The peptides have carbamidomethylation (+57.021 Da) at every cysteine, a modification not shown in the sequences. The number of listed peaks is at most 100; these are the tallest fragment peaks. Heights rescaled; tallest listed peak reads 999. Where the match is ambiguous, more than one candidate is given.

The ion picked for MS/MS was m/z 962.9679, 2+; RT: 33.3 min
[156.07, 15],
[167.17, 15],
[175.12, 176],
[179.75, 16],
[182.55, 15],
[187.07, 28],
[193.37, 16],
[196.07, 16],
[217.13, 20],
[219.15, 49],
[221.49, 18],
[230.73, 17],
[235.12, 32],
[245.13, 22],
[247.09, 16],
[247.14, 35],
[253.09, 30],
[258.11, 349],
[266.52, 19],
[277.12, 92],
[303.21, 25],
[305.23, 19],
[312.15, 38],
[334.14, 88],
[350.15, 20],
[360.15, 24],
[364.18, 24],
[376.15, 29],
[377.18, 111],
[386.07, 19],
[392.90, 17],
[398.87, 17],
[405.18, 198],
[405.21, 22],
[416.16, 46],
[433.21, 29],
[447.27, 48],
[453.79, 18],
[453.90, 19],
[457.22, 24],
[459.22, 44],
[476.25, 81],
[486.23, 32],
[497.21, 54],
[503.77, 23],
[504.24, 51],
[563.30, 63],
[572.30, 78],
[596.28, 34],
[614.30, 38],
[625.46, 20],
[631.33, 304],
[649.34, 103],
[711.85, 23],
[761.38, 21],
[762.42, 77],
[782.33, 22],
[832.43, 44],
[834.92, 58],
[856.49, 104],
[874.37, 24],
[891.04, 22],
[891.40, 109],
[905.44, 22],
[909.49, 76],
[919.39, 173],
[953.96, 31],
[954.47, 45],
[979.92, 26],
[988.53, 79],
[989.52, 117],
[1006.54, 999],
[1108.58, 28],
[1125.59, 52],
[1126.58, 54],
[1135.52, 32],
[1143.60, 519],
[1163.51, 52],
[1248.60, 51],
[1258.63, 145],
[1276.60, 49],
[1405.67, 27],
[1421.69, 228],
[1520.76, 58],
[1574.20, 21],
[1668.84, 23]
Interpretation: AGEFVYDHPFLW(+15.99)GSKR, probability 0.90
Elemental formula: C91H125N23O24 | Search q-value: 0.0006 | From protein: cytochrome-c oxidase (Fjoh_2537, A5FGW0) | Organism: Flavobacterium johnsoniae | Measured neutral mass: 1923.921 Da
Annotation: 175.12 y1; 187.07 int. GE; 217.13 int. PF-CO; 219.15 int. FV-CO; 235.12 int. HP; 245.13 int. PF; 247.14 int. FV; 253.09 int. DH; 258.11 b3; 277.12 int. EF; 303.21 y2; 334.14 int. GEF; 350.15 int. DHP; 377.18 a4; 405.18 b4; 416.16 int. YDH; 433.21 int. GEFV; 447.27 y4; 476.25 a5; 486.23 b5-H2O; 497.21 int. DHPF; 503.77 y8^2+; 504.24 b5; 563.30 y9-H2O^2+; 572.30 y9^2+; 631.33 y5-H2O; 649.34 y5; 762.42 y6; 782.33 b7; 891.40 a8; 909.49 y7; 919.39 b8; 953.96 parent-H2O^2+; 954.47 parent-H2O^2+ iso1; 988.53 y8-H2O; 989.52 y8-NH3; 1006.54 y8; 1125.59 y9-H2O; 1126.58 y9-NH3; 1135.52 a10; 1143.60 y9; 1163.51 b10; 1248.60 a11; 1258.63 y10; 1276.60 b11; 1421.69 y11; 1520.76 y12

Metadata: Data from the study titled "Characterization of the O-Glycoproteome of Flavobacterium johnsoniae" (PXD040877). organism=Flavobacterium johnsoniae UW101. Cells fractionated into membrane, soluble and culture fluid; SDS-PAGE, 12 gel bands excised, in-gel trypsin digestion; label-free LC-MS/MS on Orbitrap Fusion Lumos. Recorded for this sample: strain: UW101; extract: SDS-PAGE gel bands, trypsin digest. Enzyme used for proteolysis: trypsin. Instrument: Orbitrap Fusion Lumos.